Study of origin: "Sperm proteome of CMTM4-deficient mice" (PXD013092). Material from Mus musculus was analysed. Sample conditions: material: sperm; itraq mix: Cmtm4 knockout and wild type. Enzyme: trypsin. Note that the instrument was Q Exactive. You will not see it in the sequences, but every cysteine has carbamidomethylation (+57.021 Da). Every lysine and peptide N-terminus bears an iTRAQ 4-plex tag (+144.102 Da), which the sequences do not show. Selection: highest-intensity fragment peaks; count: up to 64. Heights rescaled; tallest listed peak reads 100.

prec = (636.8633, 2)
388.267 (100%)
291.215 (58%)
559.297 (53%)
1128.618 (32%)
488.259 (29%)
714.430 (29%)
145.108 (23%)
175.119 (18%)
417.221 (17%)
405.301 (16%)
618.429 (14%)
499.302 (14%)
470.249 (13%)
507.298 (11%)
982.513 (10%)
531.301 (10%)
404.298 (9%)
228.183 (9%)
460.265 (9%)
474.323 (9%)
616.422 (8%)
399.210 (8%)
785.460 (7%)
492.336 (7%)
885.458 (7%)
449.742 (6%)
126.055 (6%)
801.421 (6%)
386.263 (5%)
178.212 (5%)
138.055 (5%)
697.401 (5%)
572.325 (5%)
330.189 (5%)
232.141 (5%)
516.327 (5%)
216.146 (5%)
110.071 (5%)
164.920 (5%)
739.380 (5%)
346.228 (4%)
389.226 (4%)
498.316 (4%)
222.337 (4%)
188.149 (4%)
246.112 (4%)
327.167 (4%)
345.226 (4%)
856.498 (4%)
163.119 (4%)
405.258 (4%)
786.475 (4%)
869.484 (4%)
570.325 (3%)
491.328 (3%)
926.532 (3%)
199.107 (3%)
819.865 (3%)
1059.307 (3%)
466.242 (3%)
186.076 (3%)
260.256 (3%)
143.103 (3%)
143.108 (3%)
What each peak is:
cleaved tag 145.108
a1 188.149
internal PT 199.107
b1 216.146
y1 291.215
internal PTQ 327.167
b3 330.189
y2 388.267
a4 389.226
b4-18 399.210
b4 417.221
a5 460.265
b5-18 470.249
b5 488.259
y3-18 498.316
y3-17 499.302
y3 516.327
a6 531.301
b6 559.297
y5-17 697.401
y5 714.430
b8-18 739.380
y6 785.460
y7 856.498
b9 885.458
b10 982.513
Peptide: AGGSAAPTQPK
How sure: 0.99
Calculated monoisotopic mass: 1271.7077 Da | Error: +3.4 ppm | Cleavages seen: 8 of 10 | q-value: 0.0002 | Protein match: H1.10 linker histone (H1f10, A0A991ENW0) | Taxon: Mus musculus | Neutral mass: 1271.712 Da | Residues whose order the peaks leave open: P7-T8